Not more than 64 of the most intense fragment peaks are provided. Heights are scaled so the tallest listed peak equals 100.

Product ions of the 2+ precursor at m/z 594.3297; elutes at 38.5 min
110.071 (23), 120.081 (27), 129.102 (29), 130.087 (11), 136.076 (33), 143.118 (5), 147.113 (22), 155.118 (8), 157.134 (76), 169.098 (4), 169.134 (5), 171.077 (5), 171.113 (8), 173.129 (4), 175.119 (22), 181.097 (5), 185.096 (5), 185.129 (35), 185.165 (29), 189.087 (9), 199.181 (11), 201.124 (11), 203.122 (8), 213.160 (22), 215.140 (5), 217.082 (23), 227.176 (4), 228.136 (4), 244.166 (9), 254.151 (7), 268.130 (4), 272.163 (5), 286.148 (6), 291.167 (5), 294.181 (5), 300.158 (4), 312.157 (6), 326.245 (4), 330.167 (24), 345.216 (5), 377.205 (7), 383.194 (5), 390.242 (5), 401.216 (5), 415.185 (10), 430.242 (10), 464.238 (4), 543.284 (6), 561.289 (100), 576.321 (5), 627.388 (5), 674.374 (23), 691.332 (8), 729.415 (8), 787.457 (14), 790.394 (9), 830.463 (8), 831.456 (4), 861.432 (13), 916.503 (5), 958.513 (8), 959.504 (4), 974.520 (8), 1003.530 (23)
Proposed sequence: ALSELIPSTEK (high, 99%)
PTMs: none
Theoretical neutral mass: 1186.6445 Da
Share of listed intensity explained: 59%
Backbone bonds with an ion: 8 of 10
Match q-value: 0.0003
Order not fixed by the main ion series: A1-L2, T9-E10
Interpreted peaks: 129.102 [y1-H2O], 130.087 [y1-NH3], 147.113 [y1], 157.134 [a2], 171.077 [internal ST-H2O], 173.129 [internal LS-CO], 185.129 [b2], 189.087 [internal ST], 199.181 [internal LI-CO], 201.124 [internal LS], 217.082 [internal SE], 227.176 [internal LI], 244.166 [a3], 254.151 [b3-H2O], 272.163 [b3], 312.157 [internal LSE-H2O], 330.167 [internal LSE], 377.205 [y3], 383.194 [b4-H2O], 415.185 [internal PSTE], 464.238 [y4], 543.284 [y5-H2O], 561.289 [y5], 674.374 [y6], 787.457 [y7], 916.503 [y8], 1003.530 [y9]

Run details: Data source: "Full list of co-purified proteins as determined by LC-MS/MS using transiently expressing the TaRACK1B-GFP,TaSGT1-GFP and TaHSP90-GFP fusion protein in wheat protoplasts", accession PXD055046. Species sampled: Triticum aestivum. GFP-tagged wheat proteins TaRACK1B, TaSGT1 and TaHSP90 were transiently expressed in wheat protoplasts and immunoprecipitated to identify their co-purifying interacting proteins by LC-MS/MS. Each run holds the pull-down of one bait protein. Experimental condition: material: protoplasts; genotype: transient expression of TaSGT1-GFP; treatment: bait TaSGT1-GFP; time: 16 h after transfection; extract: immunoprecipitation eluate. Peptides were produced with trypsin as the protease. Fragmentation was done with HCD.